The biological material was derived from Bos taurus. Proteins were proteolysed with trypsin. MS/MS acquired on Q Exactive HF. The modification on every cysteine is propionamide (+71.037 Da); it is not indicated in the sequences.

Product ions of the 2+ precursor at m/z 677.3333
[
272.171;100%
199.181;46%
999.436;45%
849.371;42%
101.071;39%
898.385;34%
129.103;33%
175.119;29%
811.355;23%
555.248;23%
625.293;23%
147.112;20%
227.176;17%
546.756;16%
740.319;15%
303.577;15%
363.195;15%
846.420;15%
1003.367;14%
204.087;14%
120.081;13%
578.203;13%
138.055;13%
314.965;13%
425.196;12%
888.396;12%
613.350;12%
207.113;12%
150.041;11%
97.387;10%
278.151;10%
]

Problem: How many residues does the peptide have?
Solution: It has 12 residues.

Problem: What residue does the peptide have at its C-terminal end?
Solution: The residue is arginine (R).

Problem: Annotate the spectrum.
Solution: 175.12: y1 | 363.20: y3 | 625.29: y5 | 740.32: y6 | 811.36: y7 | 898.39: y8 | 999.44: y9 | 227.18: b2 | 555.25: y10-18^2 | 199.18: a2 | 101.07: immonium Q | 120.08: immonium F

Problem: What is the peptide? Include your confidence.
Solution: {"LLQTSADDFTSR": 0.99}

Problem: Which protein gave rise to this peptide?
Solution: Fibrocystin (PKHD1, E1BK86), residues 803 to 814.

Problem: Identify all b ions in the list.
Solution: b2.

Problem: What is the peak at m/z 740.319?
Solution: The m/z 740.319 peak is y6, meaning the last 6 residues (DDFTSR), charge 1+.

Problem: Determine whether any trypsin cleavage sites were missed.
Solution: No missed sites.